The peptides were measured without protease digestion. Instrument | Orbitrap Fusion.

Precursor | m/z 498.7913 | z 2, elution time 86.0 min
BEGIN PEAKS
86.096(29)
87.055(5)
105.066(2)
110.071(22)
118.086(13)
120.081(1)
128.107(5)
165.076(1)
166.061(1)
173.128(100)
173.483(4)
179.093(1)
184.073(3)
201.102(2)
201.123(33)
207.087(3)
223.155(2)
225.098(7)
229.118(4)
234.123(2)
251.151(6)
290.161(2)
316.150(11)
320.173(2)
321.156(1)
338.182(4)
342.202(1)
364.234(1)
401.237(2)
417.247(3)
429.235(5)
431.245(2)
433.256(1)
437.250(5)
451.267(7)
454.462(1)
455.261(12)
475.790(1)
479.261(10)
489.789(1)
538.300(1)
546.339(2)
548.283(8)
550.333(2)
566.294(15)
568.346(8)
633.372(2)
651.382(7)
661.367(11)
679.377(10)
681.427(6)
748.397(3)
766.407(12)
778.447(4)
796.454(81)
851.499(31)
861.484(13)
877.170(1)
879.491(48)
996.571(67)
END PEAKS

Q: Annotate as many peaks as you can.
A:
118.086  y1
455.261  y4
568.346  y5
681.427  y6
796.454  y7
201.123  b2
316.150  b3
429.235  b4
679.377  b6
766.407  b7
879.491  b8
437.250  y4-H2O
550.333  y5-H2O
778.447  y7-H2O
661.367  b6-H2O
748.397  b7-H2O
861.484  b8-H2O
431.245  b8-H2O++
173.128  a2
401.237  a4
651.382  a6
851.499  a8
489.789  parent-H2O++
996.571  parent
207.087  internal-HS-H2O
223.155  internal-LH-CO
225.098  internal-HS
229.118  internal-ID
251.151  internal-LH
320.173  internal-LHS-H2O
338.182  internal-LHS
342.202  internal-IDI
364.234  internal-ILH
451.267  internal-ILHS
479.261  internal-DILH
86.096  imm(L/I)
110.071  imm(H)

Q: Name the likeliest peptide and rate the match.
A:
1. SIDILHSIV, probability 0.99

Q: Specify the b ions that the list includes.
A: b2, b3, b4, b6, b7 and b8.

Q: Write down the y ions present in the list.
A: y1, y4, y5, y6 and y7.

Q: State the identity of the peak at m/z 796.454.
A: m/z 796.454 is labelled y7, which refers to the last 7 residues (DILHSIV), charge 1+.

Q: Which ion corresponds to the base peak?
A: mz=173.128; ion=a2; description=the first 2 residues (SI), charge 1+, minus CO